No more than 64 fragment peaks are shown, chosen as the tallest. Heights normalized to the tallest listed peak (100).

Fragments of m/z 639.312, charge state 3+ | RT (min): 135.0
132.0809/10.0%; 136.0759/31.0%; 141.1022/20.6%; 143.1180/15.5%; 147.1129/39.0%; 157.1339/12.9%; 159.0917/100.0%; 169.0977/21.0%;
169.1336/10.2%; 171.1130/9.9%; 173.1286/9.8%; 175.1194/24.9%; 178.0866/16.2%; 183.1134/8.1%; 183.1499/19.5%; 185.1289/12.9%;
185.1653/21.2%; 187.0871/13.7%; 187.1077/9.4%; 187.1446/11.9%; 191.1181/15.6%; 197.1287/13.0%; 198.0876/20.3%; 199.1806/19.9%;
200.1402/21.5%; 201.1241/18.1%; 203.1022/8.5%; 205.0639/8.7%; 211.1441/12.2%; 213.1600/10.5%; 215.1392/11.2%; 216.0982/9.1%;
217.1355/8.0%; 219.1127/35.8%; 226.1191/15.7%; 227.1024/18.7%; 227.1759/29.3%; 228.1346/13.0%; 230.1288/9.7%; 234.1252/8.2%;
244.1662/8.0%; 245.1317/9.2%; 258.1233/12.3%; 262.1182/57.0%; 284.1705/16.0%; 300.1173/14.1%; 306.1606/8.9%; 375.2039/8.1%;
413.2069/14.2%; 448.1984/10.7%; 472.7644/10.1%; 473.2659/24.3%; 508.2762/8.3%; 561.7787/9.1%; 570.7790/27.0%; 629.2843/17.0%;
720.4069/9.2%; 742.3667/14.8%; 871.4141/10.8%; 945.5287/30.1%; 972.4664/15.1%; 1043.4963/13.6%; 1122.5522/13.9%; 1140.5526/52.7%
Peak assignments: 147.1129 (y1), 284.1705 (y2), 413.2069 (y3), 629.2843 (y5), 742.3667 (y6), 871.4141 (y7), 972.4664 (y8), 1043.4963 (y9), 1140.5526 (y10), 570.7790 (y10(2+)), 216.0982 (b3), 1122.5522 (y10-H2O), 561.7787 (y10-H2O(2+)), 198.0876 (b3-H2O), 375.2039 (int(FNL)), 448.1984 (int(WFN)), 159.0917 (imm. W)
Top candidate: GSAWFNLPATELTDEHK, probability 0.99
Chemical formula: C86H126N22O28 | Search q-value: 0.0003 | Protein: Fcf2 pre-rRNA processing C-terminal domain-containing protein (CELE_Y49F6B.2, Q9N4U1) | Residues: 125-141 | Species: Caenorhabditis elegans | Neutral mass: 1914.914 Da | Residues the ladder does not order: G1-A3, W4-L7, T13-D14

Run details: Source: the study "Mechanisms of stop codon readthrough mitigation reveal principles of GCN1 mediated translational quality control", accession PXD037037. Organisms in this study: Caenorhabditis elegans and Homo sapiens. The sample was digested using trypsin. Acquisition: HCD on Q Exactive HF.